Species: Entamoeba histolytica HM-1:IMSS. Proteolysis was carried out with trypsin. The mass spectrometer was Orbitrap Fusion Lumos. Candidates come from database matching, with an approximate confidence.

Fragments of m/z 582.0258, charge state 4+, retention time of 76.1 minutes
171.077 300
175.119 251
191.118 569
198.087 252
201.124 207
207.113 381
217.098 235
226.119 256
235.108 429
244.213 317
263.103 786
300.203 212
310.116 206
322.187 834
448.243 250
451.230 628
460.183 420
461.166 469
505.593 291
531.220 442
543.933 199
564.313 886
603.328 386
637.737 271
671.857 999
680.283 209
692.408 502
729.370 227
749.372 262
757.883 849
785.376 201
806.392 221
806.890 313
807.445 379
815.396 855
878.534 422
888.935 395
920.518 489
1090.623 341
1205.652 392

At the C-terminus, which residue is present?
R (arginine).

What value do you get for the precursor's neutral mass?
(m/z − 1.00728) × 4 = 2324.074 Da.

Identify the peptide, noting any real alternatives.
  QSFDAFDGN[Deamidated]HDGILDKLEFR	0.98

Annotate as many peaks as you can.
175.119,y1 +R
322.187,y2 +F
451.230,y3 +E
226.119,y3 2+
564.313,y4 +L
692.408,y5 +K
920.518,y7 +LD
1090.623,y9 +GI
1205.652,y10 +D
603.328,y10 2+
671.857,y11 2+ +H
448.243,y11 3+
729.370,y12 2+ +N[Deamidated]
757.883,y13 2+ +G
505.593,y13 3+
815.396,y14 2+ +D
543.933,y14 3+
888.935,y15 2+ +F
749.372,y13-NH3 2+
806.392,y14-H2O 2+
806.890,y14-NH3 2+
198.087,b2-H2O
460.183,b4-H2O
461.166,b4-NH3
531.220,b5-H2O
637.737,b12-H2O 2+
207.113,internal SF-CO
217.098,internal SF-H2O
235.108,internal SF
263.103,internal FD
310.116,internal GN[Deamidated]H

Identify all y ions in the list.
y1, y2, y3, y4, y5, y7, y9, y10, y11, y12, y13, y14 and y15.

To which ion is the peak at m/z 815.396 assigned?
m/z 815.396 is identified as y14 2+, representing the last 14 residues (DGNHDGILDKLEFR), charge 2+.